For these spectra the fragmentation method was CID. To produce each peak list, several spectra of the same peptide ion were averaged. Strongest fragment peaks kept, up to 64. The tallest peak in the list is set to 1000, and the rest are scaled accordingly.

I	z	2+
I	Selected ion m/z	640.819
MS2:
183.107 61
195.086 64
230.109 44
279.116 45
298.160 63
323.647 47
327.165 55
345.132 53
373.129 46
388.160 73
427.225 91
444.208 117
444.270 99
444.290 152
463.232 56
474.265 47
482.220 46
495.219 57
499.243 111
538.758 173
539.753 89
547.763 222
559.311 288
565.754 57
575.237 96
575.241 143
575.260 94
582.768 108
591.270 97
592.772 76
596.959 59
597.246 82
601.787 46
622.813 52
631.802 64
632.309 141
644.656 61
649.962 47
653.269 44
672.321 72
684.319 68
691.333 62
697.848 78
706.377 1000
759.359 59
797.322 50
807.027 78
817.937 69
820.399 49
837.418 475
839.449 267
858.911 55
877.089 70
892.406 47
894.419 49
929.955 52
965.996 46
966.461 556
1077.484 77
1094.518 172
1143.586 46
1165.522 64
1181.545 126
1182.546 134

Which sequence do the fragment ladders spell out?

From precursor m/z 640.819 and charge 2+, the neutral mass comes to 1279.623 Da.

The y series goes from the C-terminus, and its starting value is water plus a proton (19.018):
y ion 444.290: +425.272 = a gap, left open
y ion 559.311: +115.021 = D
y ion 706.377: +147.066 = F
y ion 837.418: +131.041 = M
y ion 966.461: +129.043 = E
y ion 1094.518: +128.057 = Q
y ion 1181.545: +87.027 = S
The last y ion falls 99.09 short of MH+, which corresponds to V

b series | from N-terminus | start H+ (1.007):
b ion 444.208: +443.201 = a gap, left open
b ion 575.241: +131.033 = M

Reading, N- to C-terminus: VSQEMFD[425.272 Da] (unresolved stretches are given as masses).

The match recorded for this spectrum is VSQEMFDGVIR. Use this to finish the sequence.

The gap of 425.272 is GVIR, calculated 425.275.
The peptide's calculated mass is 1279.623 Da.

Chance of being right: 0.99
Fragment matches: {"y4": 444.29, "y5 +D": 559.31, "y6 +F": 706.38, "y7 +M": 837.42, "y8 +E": 966.46, "y9 +Q": 1094.52, "y9(2+)": 547.76, "y10 +S": 1181.55, "y10(2+)": 591.27, "b4": 444.21, "b5 +M": 575.24, "y7-NH3": 820.40, "y9-NH3": 1077.48, "y9-H2O(2+)": 538.76, "y10-NH3(2+)": 582.77, "precursor-H2O(2+)": 631.80, "precursor-NH3(2+)": 632.31, "int(MF)": 279.12, "int(SQE)": 345.13, "y10 13C": 1182.55}